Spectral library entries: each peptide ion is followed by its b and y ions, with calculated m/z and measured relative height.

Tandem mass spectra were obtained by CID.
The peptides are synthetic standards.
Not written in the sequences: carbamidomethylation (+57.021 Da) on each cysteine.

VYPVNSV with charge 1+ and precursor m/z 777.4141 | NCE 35
515.282=100 <y5>
660.335=13 <b6>
573.303=6 <b5>
459.260=4 <b4>
319.161=3 <y3>
360.192=2 <b3>
678.346=1 <y6>

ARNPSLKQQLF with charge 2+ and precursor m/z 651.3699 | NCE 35
639.357=100 <b6>
568.830=90 <b10++>
767.452=77 <b7>
895.511=40 <b8>
512.288=32 <b9++>
342.188=30 <b3>
526.273=28 <b5>
439.241=19 <b4>
663.382=16 <y5>
448.259=13 <b8++>
228.146=12 <b2>
960.551=12 <y8>
407.229=8 <y3>
535.287=8 <y4>
279.170=7 <y2>
615.851=7 <y10++>
776.466=6 <y6>
1023.569=6 <b9>
384.230=5 <b7++>
480.779=5 <y8++>
537.801=5 <y9++>
1074.594=5 <y9>
432.253=3 <y7++>
863.499=2 <y7>
1136.653=1 <b10>

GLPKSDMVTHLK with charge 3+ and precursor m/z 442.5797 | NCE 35
578.313=100 <y10++>
498.303=22 <y4>
729.360=11 <b7>
598.320=10 <b6>
171.113=8 <b2>
597.372=7 <y5>
364.710=6 <y6++>
299.663=4 <b6++>
365.184=3 <b7++>
397.256=3 <y3>
533.771=3 <b10++>
930.471=3 <y8>
249.655=2 <y4++>
260.197=2 <y2>
414.718=2 <b8++>
529.787=2 <y9++>
590.313=2 <b11++>
422.223=1 <y7++>
465.242=1 <b9++>
728.412=1 <y6>

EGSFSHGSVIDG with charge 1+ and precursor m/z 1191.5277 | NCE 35
1116.496=100 <b11>
1001.469=74 <b10>
888.385=56 <b9>
684.331=27 <y7>
771.363=27 <y8>
645.263=18 <b6>
789.316=18 <b8>
1062.485=14 <y11>
702.284=11 <b7>
1005.464=8 <y10>
918.432=7 <y9>

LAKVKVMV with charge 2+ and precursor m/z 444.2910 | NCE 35
352.230=100 <y6++>
385.751=58 <b7++>
575.359=51 <y5>
387.749=47 <y7++>
703.453=43 <y6>
412.292=24 <b4>
185.128=23 <b2>
770.496=22 <b7>
639.455=21 <b6>
476.290=17 <y4>
249.127=16 <y2>
348.195=14 <y3>
774.491=12 <y7>
313.223=10 <b3>
540.387=8 <b5>
238.649=3 <y4++>

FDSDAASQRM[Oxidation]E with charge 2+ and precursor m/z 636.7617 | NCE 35
666.288=100 <y5>
737.325=63 <y6>
563.227=55 <y10++>
607.236=39 <b6>
579.255=38 <y4>
451.197=34 <y3>
808.362=30 <y7>
505.714=28 <y9++>
1010.421=24 <y9>
536.199=21 <b5>
465.162=17 <b4>
978.428=16 <b9>
923.389=12 <y8>
263.103=11 <b2>
822.326=11 <b8>
489.717=8 <b9++>
694.268=8 <b7>
295.096=7 <y2>
350.135=7 <b3>
1125.448=4 <y10>
369.166=1 <y6++>

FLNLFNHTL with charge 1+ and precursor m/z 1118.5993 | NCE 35
987.505=100 <b8>
886.457=83 <b7>
858.447=42 <y7>
631.320=9 <y5>
744.404=9 <y6>
484.251=8 <y4>
749.398=7 <b6>
971.531=7 <y8>
635.355=6 <b5>
370.208=2 <y3>
375.203=2 <b3>

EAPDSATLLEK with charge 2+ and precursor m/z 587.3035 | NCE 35
487.264=100 <y9++>
603.371=13 <y5>
973.520=9 <y9>
674.408=6 <y6>
389.239=4 <y3>
502.324=4 <y4>
276.155=3 <y2>
761.440=3 <y7>
876.467=2 <y8>
201.087=1 <b2>

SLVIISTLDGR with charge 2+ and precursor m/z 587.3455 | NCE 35
648.331=100 <y6>
761.415=70 <y7>
526.360=66 <b5>
874.499=56 <y8>
347.167=44 <y3>
413.276=43 <b4>
300.192=36 <b3>
561.299=36 <y5>
460.251=32 <y4>
973.568=29 <y9>
827.524=24 <b8>
613.392=23 <b6>
487.287=20 <y9++>
714.440=12 <b7>
942.551=12 <b9>
201.123=11 <b2>
232.140=10 <y2>
437.753=2 <y8++>
543.830=2 <y10++>
999.572=2 <b10>

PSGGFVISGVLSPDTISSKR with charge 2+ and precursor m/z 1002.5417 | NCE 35
1346.727=100 <y13>
903.489=83 <y8>
1103.605=78 <y10>
990.521=65 <y9>
1259.695=55 <y12>
1459.812=52 <y14>
691.410=40 <y6>
901.478=34 <b10>
545.272=28 <b6>
658.356=28 <b7>
1202.674=19 <y11>
910.499=17 <y18++>
1313.674=17 <b14>
1101.594=16 <b12>
1558.880=16 <y15>
446.203=14 <b5>
630.351=12 <y12++>
802.409=12 <b9>
745.388=11 <b8>
1014.562=11 <b11>
477.278=9 <y4>
954.015=8 <y19++>
853.478=6 <y16++>
1829.964=6 <b19>
590.362=5 <y5>
779.944=5 <y15++>
730.409=4 <y14++>
601.841=3 <y11++>
806.437=3 <y7>
881.989=3 <y17++>
915.486=3 <b19++>
1527.805=3 <b16>
390.246=2 <y3>
673.867=2 <y13++>
299.135=1 <b4>
1198.647=1 <b13>
1701.869=1 <b18>
1705.948=1 <y16>

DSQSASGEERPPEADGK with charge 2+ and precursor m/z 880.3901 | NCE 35
822.877=100 <y16++>
1556.646=64 <b15>
1047.434=54 <b10>
713.346=52 <y7>
998.490=34 <y9>
1557.714=34 <y15>
1271.586=33 <y12>
1184.554=29 <y11>
869.448=26 <y8>
1370.582=23 <b13>
1441.619=21 <b14>
616.294=12 <y6>
762.290=12 <b8>
390.198=10 <y4>
671.815=8 <y13++>
779.361=8 <y15++>
1342.623=8 <y13>
1429.655=8 <y14>
636.297=7 <y12++>
319.161=5 <y3>
1613.667=5 <b16>
715.331=4 <y14++>
1127.533=4 <y10>
435.227=3 <y8++>
519.241=3 <y5>
685.795=3 <b13++>
721.313=3 <b14++>
524.221=2 <b10++>
891.333=2 <b9>
1144.487=2 <b11>

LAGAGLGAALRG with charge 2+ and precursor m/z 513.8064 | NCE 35
476.290=100 <b11++>
544.320=100 <y6>
714.426=52 <y8>
483.293=47 <b6>
842.484=36 <y10>
416.262=22 <y4>
487.299=21 <y5>
421.746=20 <y10++>
657.404=19 <y7>
457.264=14 <y11++>
370.208=13 <b5>
313.187=12 <b4>
345.224=12 <y3>
185.128=10 <b2>
242.150=10 <b3>
611.351=9 <b8>
682.388=9 <b9>
232.140=8 <y2>
795.472=7 <b10>
785.463=6 <y9>
357.716=3 <y8++>
540.314=3 <b7>
913.521=3 <y11>
393.235=2 <y9++>
329.206=1 <y7++>